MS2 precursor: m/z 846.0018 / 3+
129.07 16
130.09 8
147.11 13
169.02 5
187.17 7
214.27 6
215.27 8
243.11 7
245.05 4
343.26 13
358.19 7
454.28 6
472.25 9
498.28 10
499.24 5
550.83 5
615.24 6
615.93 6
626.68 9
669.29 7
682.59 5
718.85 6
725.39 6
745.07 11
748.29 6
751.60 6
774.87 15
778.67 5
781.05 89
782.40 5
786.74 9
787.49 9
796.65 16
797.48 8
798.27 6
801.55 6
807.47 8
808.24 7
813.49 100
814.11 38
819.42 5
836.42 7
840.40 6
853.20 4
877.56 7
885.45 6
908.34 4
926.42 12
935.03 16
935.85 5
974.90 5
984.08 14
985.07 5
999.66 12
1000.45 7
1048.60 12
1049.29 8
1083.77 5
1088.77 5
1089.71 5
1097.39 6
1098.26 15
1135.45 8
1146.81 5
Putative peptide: GEAERGS[Phospho]GGS[Phospho]SGDELREDDEPVK 50%; GEAERGS[Phospho]GGSS[Phospho]GDELREDDEPVK 40%
Same sequence; the site is what is uncertain.
Measured neutral mass: 2534.984 Da
Marked peaks (top candidate): p-H3PO4+++ = 813.49; y1-H2O = 129.07; b19-H3PO4++ = 984.08; y1 = 147.11; y3 = 343.26; b20-H3PO4++ = 1048.60; b18-H3PO4++ = 926.42; y13++ = 745.07; y4 = 472.25; b11 = 1135.45; b7-H3PO4 = 669.29; b2 = 187.17; y16-H3PO4++ = 836.42; b14++ = 718.85; y4-H2O = 454.28; y16++ = 885.45; b2-H2O = 169.02; y9++ = 550.83

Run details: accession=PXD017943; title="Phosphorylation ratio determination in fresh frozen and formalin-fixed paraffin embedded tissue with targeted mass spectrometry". The specimen is from Homo sapiens. Conditions of this sample: material: fresh frozen brain tissue; clinical group: normal brain. Tandem mass spectra were obtained on Orbitrap Fusion Lumos. Fragment tolerance: 0.5 m/z.